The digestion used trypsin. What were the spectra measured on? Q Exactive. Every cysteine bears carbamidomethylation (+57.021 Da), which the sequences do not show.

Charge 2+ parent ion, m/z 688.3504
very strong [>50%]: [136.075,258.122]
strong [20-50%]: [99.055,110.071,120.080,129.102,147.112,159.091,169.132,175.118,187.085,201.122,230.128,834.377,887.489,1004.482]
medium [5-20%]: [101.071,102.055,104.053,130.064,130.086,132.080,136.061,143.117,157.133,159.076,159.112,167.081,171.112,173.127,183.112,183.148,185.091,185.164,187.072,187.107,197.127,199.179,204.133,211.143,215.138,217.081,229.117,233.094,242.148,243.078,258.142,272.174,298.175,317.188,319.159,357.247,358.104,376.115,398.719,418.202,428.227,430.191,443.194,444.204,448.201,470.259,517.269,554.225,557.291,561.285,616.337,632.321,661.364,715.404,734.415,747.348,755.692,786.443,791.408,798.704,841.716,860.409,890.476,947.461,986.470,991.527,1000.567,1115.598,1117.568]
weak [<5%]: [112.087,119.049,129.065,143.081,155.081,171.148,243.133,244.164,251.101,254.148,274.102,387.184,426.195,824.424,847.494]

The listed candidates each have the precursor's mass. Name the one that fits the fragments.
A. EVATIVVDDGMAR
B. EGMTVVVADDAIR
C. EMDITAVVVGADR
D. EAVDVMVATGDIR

EMDITAVVVGADR, listed as C. Matched b and y ions stand at 2 for A, 2 for B, 10 for C and 1 for D.

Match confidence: very strong, 99%
Identified fragments: 102.055 a1; 104.053 imm M; 112.087 imm R-NH3; 175.118 y1; 233.094 a2; 243.078 b2-H2O; 358.104 b3-H2O; 376.115 b3; 418.202 y4; 517.269 y5; 616.337 y6; 715.404 y7; 786.443 y8; 887.489 y9; 1000.567 y10; 1115.598 y11
Likely interfering peptide: AWIGLSDAIEDGK (2+), giving 147.112 y1; 204.133 y2; 258.122 b2; 319.159 y3; 428.227 b4; 448.201 y4; 561.285 y5; 632.321 y6; 747.348 y7; 834.377 y8; 947.461 y9; 1004.482 y10; 1117.568 y11